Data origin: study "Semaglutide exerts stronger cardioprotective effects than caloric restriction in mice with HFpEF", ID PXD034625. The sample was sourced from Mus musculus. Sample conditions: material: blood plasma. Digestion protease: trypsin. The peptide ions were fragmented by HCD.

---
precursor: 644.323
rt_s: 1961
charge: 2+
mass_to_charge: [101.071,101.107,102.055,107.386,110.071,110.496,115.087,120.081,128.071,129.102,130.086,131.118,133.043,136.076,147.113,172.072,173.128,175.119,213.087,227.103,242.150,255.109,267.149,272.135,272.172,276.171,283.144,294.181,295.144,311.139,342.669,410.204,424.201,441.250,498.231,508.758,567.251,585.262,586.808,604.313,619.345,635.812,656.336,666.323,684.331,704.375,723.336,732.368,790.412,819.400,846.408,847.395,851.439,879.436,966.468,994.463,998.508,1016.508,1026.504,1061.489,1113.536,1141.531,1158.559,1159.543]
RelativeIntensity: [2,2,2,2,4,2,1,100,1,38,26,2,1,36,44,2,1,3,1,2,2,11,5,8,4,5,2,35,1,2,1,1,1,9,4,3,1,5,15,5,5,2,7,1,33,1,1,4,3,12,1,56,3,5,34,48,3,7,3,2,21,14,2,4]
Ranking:
1) DRPESVYFFK (0.99)
Modifications: none
Molecular formula: C61H86N14O17
Theoretical neutral mass: 1286.6295 Da
Bond coverage: 8 of 9
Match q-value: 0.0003
Organism: Mus musculus
Precursor neutral mass: 1286.631 Da
Order not shown by the fragments: P3-E4
Ions assigned: 101.107 K immonium, 102.055 E immonium, 120.081 F immonium, 129.102 y(1)-H2O, 130.086 y(1)-NH3, 136.076 Y immonium, 147.113 y(1), 227.103 internal-PE, 255.109 b(2)-NH3, 267.149 internal-FF-CO, 272.135 b(2), 276.171 y(2)-H2O, 283.144 internal-YF-CO, 294.181 y(2), 295.144 internal-FF, 311.139 internal-YF, 342.669 b(6)^2, 410.204 internal-VYF, 424.201 b(7)^2, 441.250 y(3), 498.231 b(4), 508.758 y(8)^2, 567.251 b(5)-H2O, 585.262 b(5), 586.808 y(9)^2, 604.313 y(4), 635.812 p-NH3^2, 656.336 a(6), 666.323 b(6)-H2O, 684.331 b(6), 723.336 internal-PESVYF, 790.412 y(6), 819.400 a(7), 847.395 b(7), 966.468 a(8), 994.463 b(8), 1016.508 y(8), 1113.536 a(9), 1141.531 b(9)